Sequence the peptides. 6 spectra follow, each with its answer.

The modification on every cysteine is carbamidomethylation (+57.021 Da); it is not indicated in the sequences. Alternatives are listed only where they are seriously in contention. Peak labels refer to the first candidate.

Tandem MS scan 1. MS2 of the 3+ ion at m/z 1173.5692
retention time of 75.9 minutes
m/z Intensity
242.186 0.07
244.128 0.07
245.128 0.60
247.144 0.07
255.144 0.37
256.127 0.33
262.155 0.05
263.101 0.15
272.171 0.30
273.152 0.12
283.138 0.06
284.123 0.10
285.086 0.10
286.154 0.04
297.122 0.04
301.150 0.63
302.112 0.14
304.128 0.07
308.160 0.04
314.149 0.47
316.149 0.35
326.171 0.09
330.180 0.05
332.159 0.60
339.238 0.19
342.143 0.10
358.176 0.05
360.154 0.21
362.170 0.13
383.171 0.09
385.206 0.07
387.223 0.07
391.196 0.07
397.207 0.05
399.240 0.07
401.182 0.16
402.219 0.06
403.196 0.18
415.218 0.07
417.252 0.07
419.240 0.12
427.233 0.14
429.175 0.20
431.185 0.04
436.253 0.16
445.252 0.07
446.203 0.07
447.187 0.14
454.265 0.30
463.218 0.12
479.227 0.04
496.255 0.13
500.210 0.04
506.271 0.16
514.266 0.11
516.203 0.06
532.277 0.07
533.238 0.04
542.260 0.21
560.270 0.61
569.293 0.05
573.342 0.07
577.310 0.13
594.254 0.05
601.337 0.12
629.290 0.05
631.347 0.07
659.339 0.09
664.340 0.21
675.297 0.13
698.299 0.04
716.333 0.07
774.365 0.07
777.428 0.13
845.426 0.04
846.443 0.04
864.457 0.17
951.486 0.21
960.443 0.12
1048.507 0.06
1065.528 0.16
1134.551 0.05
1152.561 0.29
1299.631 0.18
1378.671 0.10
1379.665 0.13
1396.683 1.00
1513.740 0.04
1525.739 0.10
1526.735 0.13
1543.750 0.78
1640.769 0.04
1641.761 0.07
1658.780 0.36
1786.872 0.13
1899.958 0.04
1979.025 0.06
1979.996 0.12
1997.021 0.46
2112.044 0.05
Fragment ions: y2 +PR at 272.171, y3 +F at 419.240, y4 +S at 506.271, y5 +A at 577.310, y6 +S at 664.340, y7 +L at 777.428, y8 +S at 864.457, y9 +S at 951.486, y10 +N at 1065.528, y11 +S at 1152.561, y12 +F at 1299.631, y13 +P at 1396.683, y14 +F at 1543.750, y15 +D at 1658.780, y16 +K at 1786.872, y17 +L at 1899.958, y18 +P at 1997.021, y19 +D at 2112.044, b3 +SNV at 301.150, y2-NH3 at 255.144, y4-NH3 2+ at 245.128, y8-H2O at 846.443, y10-NH3 at 1048.507, y11-H2O at 1134.551, y13-H2O at 1378.671, y13-NH3 at 1379.665, y14-H2O at 1525.739, y14-NH3 at 1526.735, y15-H2O at 1640.769, y15-NH3 at 1641.761, y18-NH3 at 1979.996, b3-H2O at 283.138, b3-NH3 at 284.123, a3 at 273.152, internal LK at 242.186, internal KD at 244.128, internal VF at 247.144, internal FD at 263.101, internal VW at 286.154, internal WD at 302.112, internal PFS-H2O at 314.149, internal SLD at 316.149, internal DPL at 326.171, internal PFS at 332.159, internal PLK at 339.238, internal FDP at 360.154, internal VFD at 362.170, internal KDF at 391.196, internal DVW at 401.182, internal ASFP at 403.196, internal SLDV at 415.218, internal PFSN at 446.203, internal DPFS at 447.187, internal DPLK at 454.265, internal FSLD at 463.218, internal FPFS at 479.227, internal LDVW at 514.266, internal PFSNS at 533.238, internal PFSLD at 560.270, internal PLKDF at 601.337, internal PFSLDV at 659.339
Candidate: SNVFDPFSLDVWDPLKDFPFSNSSLSASFPR
Reliability: 99%

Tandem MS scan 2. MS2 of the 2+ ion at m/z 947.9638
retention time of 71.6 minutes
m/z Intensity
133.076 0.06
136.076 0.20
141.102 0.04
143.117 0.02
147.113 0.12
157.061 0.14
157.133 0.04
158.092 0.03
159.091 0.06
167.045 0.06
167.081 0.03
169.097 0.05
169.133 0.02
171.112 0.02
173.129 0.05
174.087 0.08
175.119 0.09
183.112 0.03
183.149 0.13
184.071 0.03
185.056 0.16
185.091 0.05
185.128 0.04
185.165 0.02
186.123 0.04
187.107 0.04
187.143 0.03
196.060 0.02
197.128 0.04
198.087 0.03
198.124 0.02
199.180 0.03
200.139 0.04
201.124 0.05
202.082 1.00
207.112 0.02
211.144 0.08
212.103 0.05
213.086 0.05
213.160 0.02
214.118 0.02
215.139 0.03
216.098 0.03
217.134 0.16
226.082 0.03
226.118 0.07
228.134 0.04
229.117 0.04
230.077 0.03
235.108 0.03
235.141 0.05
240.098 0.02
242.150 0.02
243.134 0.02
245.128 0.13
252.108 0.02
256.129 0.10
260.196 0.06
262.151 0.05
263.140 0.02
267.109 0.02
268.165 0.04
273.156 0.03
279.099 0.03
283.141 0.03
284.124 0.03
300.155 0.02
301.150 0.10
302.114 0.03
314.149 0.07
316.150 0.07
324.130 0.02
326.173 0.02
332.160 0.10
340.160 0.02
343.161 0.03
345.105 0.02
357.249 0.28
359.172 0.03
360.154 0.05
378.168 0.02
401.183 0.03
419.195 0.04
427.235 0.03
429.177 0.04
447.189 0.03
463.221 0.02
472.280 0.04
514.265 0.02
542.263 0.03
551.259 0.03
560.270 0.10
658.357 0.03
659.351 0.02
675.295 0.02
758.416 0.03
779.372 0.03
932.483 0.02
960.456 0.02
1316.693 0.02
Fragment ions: y1 +K at 147.113, y2 +L at 260.196, y3 +P at 357.249, y4 +D at 472.280, y5 +W at 658.357, y11 at 1316.693, b2 +SN at 202.082, b3 +V at 301.150, b2-H2O at 184.071, b2-NH3 at 185.056, b3-H2O at 283.141, b3-NH3 at 284.124, b4-NH3 at 447.189, a2 at 174.087, a3 at 273.156, internal SL-CO at 173.129, internal SL-H2O at 183.112, internal PL-CO at 183.149, internal DP-CO at 185.091, internal NV-CO at 186.123, internal SL at 201.124, internal FS-CO at 207.112, internal PL at 211.144, internal DP at 213.086, internal NV at 214.118, internal PF-CO at 217.134, internal LD at 229.117, internal FS at 235.108, internal PF at 245.128, internal VY at 263.140, internal YD at 279.099, internal WD at 302.114, internal PFS-H2O at 314.149, internal SLD at 316.150, internal DPL at 326.173, internal PFS at 332.160, internal DPF at 360.154, internal VYD at 378.168, internal DVW at 401.183, internal FSLD at 463.221, internal LDVW at 514.265, internal PFSLD at 560.270, imm Y at 136.076, imm W at 159.091
Candidate: SNVYDPFSLDVWDPLK
Reliability: 99%

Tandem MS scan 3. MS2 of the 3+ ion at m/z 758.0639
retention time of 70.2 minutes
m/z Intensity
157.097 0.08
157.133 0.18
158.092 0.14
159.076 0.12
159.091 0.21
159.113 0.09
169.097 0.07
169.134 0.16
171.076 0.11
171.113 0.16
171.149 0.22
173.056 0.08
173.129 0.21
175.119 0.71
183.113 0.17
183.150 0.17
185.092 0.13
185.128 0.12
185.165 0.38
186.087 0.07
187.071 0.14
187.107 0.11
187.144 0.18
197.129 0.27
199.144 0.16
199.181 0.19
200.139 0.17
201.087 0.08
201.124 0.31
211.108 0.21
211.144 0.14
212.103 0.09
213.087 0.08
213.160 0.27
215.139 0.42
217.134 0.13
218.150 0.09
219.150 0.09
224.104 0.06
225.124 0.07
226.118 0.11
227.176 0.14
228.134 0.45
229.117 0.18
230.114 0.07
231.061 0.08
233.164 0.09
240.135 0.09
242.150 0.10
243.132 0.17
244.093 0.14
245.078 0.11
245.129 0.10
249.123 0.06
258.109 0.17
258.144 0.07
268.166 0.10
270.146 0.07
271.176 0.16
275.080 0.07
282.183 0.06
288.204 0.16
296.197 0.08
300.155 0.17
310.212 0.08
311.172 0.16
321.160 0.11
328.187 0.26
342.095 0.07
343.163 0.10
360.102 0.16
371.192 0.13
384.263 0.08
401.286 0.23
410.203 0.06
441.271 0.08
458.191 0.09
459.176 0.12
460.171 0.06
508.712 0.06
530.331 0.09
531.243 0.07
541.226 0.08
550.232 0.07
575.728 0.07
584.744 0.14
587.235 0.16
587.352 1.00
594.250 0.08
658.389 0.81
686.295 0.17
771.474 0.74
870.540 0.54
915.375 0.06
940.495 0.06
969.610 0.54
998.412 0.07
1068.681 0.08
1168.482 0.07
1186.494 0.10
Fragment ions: y1 +R at 175.119, y2 +L at 288.204, y3 +L at 401.286, y4 +E at 530.331, y5 +G at 587.352, y6 +A at 658.389, y7 +L at 771.474, y8 +V at 870.540, y9 +V at 969.610, y10 +V at 1068.681, b2 +VQ at 228.134, b3 +D at 343.163, b4 +D at 458.191, b5 +E at 587.235, b6 +V at 686.295, b9 +GDG at 915.375, y1-NH3 at 158.092, y2-NH3 at 271.176, y3-NH3 at 384.263, b2-NH3 at 211.108, b10-H2O at 998.412, b12-H2O at 1186.494, a2 at 200.139, internal VG at 157.097, internal LA-CO at 157.133, internal GT at 159.076, internal SV-CO at 159.113, internal SV-H2O at 169.097, internal VV-CO at 171.149, internal GD at 173.056, internal LA at 185.128, internal VL-CO at 185.165, internal GE at 187.071, internal SV at 187.107, internal VV at 199.144, internal LL-CO at 199.181, internal EV-CO at 201.124, internal VL at 213.160, internal LL at 227.176, internal EV at 229.117, internal DD at 231.061, internal LAG at 242.150, internal QD at 244.093, internal DE at 245.078, internal AGE at 258.109, internal GEL at 300.155, internal DDE-H2O at 342.095, internal DDE at 360.102, internal LAGE at 371.192, internal DDEV at 459.176
Candidate: VQDDEVGDGTTSVVVLAGELLR
Reliability: 99%

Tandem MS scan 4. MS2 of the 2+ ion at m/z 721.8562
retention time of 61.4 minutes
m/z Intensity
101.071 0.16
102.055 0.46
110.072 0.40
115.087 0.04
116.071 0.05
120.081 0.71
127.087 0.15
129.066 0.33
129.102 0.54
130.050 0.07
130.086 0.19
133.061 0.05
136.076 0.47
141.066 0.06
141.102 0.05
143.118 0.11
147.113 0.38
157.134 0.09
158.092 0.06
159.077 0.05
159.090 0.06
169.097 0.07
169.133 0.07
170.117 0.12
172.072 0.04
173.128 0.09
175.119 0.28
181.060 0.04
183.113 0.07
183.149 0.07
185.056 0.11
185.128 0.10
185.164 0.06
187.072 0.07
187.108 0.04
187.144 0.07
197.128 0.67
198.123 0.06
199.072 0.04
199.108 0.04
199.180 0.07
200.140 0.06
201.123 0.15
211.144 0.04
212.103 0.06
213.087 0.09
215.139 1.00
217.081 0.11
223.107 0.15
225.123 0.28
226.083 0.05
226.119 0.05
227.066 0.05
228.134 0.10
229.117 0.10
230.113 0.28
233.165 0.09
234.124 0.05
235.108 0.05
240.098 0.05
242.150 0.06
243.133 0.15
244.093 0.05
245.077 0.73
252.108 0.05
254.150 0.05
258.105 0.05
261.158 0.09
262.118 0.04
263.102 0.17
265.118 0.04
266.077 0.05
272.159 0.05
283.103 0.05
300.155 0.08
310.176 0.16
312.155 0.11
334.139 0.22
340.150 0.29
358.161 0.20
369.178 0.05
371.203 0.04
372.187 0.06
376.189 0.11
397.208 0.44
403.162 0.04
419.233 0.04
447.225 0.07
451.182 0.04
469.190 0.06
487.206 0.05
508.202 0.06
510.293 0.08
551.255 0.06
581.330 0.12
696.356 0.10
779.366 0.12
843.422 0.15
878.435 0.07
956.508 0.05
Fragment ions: y1 +K at 147.113, y2 +Y at 310.176, y3 +S at 397.208, y4 +I at 510.293, y5 +A at 581.330, y6 +D at 696.356, y7 +F at 843.422, y8 +I at 956.508, b2 +EI at 243.133, b3 +D at 358.161, b4 +E at 487.206, y1-H2O at 129.102, y1-NH3 at 130.086, b2-H2O at 225.123, b3-H2O at 340.150, b4-H2O at 469.190, a1 at 102.055, a2 at 215.139, internal AIS-H2O at 254.150, internal AIS at 272.159, internal DAI at 300.155, internal FDA at 334.139, internal IFD at 376.189, internal IFDA at 447.225, imm F at 120.081, imm Y at 136.076
Candidate: EIDEIFDAISYK
Reliability: 99%

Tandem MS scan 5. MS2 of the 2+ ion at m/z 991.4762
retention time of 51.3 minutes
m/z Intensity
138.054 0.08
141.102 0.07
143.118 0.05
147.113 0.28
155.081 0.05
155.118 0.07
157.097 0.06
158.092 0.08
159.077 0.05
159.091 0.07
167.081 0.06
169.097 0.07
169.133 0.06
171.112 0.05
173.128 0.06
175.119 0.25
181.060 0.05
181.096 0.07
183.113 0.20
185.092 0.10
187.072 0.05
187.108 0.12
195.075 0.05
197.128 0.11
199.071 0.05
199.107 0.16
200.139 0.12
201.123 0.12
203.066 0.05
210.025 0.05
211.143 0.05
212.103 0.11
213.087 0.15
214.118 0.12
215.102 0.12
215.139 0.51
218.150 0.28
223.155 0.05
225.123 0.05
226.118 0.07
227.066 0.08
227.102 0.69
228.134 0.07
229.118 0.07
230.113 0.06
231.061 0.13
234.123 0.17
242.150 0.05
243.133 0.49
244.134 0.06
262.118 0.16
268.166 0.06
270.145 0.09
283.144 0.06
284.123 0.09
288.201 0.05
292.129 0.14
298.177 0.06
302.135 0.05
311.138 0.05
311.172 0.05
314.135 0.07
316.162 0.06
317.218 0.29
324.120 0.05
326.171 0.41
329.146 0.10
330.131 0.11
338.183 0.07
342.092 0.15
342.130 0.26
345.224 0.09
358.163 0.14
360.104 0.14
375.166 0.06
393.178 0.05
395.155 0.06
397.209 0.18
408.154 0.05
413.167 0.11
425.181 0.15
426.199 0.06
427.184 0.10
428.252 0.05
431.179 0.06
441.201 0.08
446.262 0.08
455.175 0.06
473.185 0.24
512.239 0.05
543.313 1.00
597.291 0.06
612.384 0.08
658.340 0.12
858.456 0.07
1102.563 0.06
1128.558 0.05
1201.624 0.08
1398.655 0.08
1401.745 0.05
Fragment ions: y1 +K at 147.113, y2 +A at 218.150, y3 +V at 317.218, y4 +E at 446.262, y5 +P at 543.313, y6 +D at 658.340, y8 +TV at 858.456, b2 +LE at 243.133, b3 +D at 358.163, b4 +D at 473.185, y2-H2O at 200.139, y2-NH3 at 201.123, y4-H2O at 428.252, b2-H2O at 225.123, b4-H2O at 455.175, a2 at 215.139, internal DPE-H2O at 324.120, internal PEV at 326.171, internal DVN at 329.146, internal DDV at 330.131, internal EDD-H2O at 342.092, internal DPE at 342.130, internal EDD at 360.104, internal YQT-H2O at 375.166, internal YQT at 393.178, internal PEVA at 397.209, internal NFY at 425.181, internal VDPE at 441.201
Candidate: LEDDVNFYQTVDPEVAK
Reliability: 99%

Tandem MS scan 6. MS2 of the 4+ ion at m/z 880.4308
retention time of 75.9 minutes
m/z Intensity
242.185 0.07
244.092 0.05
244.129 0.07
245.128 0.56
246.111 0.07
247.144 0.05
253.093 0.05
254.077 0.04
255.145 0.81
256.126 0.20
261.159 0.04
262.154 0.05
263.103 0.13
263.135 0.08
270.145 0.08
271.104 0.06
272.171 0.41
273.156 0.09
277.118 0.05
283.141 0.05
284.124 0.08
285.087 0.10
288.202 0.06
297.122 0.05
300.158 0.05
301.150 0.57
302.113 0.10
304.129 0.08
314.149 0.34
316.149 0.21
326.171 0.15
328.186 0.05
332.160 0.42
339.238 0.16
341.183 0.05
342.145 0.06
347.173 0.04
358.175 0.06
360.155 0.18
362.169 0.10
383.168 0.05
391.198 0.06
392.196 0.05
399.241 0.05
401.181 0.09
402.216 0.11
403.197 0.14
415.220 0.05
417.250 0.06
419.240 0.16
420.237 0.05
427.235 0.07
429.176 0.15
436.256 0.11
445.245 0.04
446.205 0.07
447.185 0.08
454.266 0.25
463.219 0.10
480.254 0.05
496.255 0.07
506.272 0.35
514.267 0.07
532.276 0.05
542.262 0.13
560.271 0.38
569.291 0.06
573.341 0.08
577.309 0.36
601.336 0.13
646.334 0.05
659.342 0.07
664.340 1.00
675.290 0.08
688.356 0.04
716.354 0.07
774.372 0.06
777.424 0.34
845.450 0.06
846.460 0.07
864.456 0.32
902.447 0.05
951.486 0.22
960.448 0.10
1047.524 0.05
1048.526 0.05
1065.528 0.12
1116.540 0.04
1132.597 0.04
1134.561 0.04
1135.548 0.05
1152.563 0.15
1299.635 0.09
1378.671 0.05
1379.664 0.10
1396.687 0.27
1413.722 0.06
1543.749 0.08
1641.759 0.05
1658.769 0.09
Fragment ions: y2 +PR at 272.171, y3 +F at 419.240, y4 +S at 506.272, y5 +A at 577.309, y6 +S at 664.340, y7 +L at 777.424, y8 +S at 864.456, y9 +S at 951.486, y10 +N at 1065.528, y11 +S at 1152.563, y12 +F at 1299.635, y13 +P at 1396.687, y14 +F at 1543.749, y15 +D at 1658.769, b3 +SNV at 301.150, y2-NH3 at 255.145, y3-NH3 at 402.216, y4-NH3 2+ at 245.128, y6-H2O at 646.334, y10-H2O at 1047.524, y11-H2O at 1134.561, y13-H2O at 1378.671, y13-NH3 at 1379.664, y15-NH3 at 1641.759, b3-H2O at 283.141, b3-NH3 at 284.124, a3 at 273.156, internal LK at 242.185, internal KD at 244.129, internal VF at 247.144, internal FD at 263.103, internal WD at 302.113, internal PFS-H2O at 314.149, internal SLD at 316.149, internal DPL at 326.171, internal LDV at 328.186, internal PFS at 332.160, internal PLK at 339.238, internal FDP at 360.155, internal VFD at 362.169, internal KDF at 391.198, internal FPF at 392.196, internal DVW at 401.181, internal ASFP at 403.197, internal SLDV at 415.220, internal PFSL at 445.245, internal PFSN at 446.205, internal DPFS at 447.185, internal DPLK at 454.266, internal FSLD at 463.219, internal LDVW at 514.267, internal PFSLD at 560.271, internal PLKDF at 601.336, internal PFSLDV at 659.342, y10-H2O iso1 at 1048.526
Candidate: SNVFDPFSLDVWDPLKDFPFSNSSLSASFPR
Reliability: 99%

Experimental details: The sample was digested using trypsin. Fragmentation method: HCD.